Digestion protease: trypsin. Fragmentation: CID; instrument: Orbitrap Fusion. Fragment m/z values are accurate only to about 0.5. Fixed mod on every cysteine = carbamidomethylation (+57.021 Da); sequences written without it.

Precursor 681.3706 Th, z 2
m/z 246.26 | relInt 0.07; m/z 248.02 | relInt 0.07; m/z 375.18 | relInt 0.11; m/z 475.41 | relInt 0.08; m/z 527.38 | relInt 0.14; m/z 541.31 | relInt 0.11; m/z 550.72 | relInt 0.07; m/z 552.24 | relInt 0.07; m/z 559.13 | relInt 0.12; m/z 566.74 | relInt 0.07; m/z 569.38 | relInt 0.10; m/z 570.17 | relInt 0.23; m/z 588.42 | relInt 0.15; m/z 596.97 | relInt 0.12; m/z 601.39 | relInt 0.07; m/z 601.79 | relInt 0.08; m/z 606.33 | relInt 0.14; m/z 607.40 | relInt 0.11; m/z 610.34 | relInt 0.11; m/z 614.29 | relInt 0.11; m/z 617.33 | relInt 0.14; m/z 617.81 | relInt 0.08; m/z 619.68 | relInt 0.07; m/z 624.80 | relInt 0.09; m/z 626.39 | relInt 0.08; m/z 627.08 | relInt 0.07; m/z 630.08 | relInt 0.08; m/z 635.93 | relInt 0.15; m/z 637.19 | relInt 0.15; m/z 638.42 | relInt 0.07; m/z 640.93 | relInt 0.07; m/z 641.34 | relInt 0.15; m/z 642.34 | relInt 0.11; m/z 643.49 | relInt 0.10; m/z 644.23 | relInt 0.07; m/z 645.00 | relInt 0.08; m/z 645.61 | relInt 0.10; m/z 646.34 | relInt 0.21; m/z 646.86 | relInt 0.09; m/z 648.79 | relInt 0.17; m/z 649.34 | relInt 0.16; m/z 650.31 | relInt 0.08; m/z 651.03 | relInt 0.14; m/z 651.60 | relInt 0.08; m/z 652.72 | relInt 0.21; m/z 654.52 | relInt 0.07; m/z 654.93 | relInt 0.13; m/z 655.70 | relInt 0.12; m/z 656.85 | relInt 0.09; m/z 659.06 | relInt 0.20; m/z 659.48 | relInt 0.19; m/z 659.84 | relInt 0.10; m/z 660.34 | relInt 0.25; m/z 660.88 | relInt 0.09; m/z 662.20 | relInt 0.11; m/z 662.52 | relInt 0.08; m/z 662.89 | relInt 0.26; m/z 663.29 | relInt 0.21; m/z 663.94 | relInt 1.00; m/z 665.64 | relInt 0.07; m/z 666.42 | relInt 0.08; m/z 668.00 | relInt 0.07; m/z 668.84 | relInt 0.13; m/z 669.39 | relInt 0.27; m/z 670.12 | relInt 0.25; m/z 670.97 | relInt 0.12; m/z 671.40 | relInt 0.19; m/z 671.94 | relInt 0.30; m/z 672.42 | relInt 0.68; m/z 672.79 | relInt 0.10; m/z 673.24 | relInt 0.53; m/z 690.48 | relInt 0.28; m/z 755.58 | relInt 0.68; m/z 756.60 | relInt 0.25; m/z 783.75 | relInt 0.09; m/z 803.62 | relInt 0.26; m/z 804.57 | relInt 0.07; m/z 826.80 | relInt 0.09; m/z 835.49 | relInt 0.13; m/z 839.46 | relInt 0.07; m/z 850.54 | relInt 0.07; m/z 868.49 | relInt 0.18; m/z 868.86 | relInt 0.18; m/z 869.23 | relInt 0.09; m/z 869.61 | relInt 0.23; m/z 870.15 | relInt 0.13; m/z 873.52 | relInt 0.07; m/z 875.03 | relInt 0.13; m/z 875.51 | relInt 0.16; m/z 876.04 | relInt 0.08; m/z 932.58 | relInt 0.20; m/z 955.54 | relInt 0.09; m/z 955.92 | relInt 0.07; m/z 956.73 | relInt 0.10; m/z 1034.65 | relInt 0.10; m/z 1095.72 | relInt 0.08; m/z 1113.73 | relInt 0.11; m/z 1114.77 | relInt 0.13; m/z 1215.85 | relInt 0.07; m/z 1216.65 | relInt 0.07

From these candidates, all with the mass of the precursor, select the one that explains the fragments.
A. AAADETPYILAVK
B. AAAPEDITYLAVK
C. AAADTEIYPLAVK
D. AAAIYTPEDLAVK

C: AAADTEIYPLAVK. How many b and y ions match? 7 for A, 6 for B, 11 for C and 5 for D.

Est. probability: 99%
Annotation:
mz,ion
246.26,y2
527.38,y5
541.31,b6-H2O
601.39,y11-H2O²⁺
654.52,b7-H2O
690.48,y6
803.62,y7
804.57,y7 M+1
835.49,b8
932.58,y8